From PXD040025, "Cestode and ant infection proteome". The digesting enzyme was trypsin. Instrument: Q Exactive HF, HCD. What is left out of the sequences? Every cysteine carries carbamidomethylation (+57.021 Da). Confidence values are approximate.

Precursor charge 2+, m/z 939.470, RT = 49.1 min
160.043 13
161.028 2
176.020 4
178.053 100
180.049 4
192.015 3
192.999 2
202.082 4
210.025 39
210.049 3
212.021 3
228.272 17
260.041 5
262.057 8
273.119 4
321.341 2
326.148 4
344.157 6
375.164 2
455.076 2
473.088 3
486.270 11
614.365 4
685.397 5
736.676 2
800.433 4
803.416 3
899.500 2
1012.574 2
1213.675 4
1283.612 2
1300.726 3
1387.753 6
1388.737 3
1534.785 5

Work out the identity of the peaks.
486.270 y4, 614.365 y5 +K, 685.397 y6 +A, 800.433 y7 +D, 899.500 y8 +V, 1012.574 y9 +L, 1213.675 y11 +SN, 1534.785 y14 +FSS, 803.416 y15++ +A, 202.082 b3 +SGG, 273.119 b4 +A, 344.157 b5 +A, 326.148 b5-H2O

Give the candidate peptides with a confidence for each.
SGGAAFSSSNLVDAKPNQK
ID confidence: 99%
Next best: none